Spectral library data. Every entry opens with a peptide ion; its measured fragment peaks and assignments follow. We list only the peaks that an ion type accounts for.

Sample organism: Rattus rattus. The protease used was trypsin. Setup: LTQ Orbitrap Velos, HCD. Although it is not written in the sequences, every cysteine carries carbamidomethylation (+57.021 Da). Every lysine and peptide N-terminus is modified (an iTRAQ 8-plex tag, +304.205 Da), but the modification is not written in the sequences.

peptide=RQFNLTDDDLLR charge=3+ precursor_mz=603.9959
101.07 83 imm. Q
112.09 100 imm. R-NH3
158.09 214 y1-NH3
175.12 999 y1
217.08 85 int TD
231.16 204 b1(2+)
271.18 200 y2-NH3
286.67 85 b2-NH3(2+)
288.20 135 y2
295.19 114 b2(2+)
346.09 160 int DDD
368.72 124 b3(2+)
401.29 655 y3
425.74 770 b4(2+)
447.14 127 int TDDD
461.31 148 b1
482.29 141 b5(2+)
516.31 411 y4
572.34 328 b2-NH3
590.32 162 b7(2+)
631.34 311 y5
647.84 182 b8(2+)
705.35 214 b9(2+)
719.41 95 b3-NH3
746.37 176 y6
833.45 150 b4-NH3
847.41 196 y7
850.48 258 b4
Estimated confidence: high, 99%